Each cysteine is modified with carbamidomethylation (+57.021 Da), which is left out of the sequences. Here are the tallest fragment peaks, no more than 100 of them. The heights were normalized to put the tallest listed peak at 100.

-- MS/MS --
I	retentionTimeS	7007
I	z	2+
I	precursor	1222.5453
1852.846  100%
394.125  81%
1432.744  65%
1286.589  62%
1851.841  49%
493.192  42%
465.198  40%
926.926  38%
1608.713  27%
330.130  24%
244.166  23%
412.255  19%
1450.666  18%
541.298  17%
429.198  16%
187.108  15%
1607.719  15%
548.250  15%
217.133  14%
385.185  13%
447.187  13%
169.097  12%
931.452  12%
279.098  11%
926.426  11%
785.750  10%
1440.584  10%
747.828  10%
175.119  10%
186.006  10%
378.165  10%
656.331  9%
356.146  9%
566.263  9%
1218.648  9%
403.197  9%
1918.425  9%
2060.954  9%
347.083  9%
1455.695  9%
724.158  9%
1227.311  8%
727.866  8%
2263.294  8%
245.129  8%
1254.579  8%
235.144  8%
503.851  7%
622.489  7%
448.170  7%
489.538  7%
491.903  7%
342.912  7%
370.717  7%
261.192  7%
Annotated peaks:
244.166 y2
412.255 y4
541.298 y5
656.331 y6
931.452 y8
1286.589 y11
1607.719 y14
1851.841 y16
926.426 y16(2+)
279.098 b2
394.125 b3
493.192 b4
1254.579 b11
465.198 a4
330.130 int DDV
356.146 int PEE
403.197 int PFGT
429.198 int DDVV
566.263 int PFGTY
926.926 y16(2+) M+1
1608.713 y14 M+1
1852.846 y16 M+1
Peptide: YDDVVPFGTYPEEQFDEPAPK selected as M+1 (45%); other (55%)
Observed mass: 2443.076 Da (M+1 peak)

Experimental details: Taxon: Sparus aurata. Experimental condition: material: skin mucus; treatment: hypoxia. The protease here was trypsin. Measured on Q Exactive.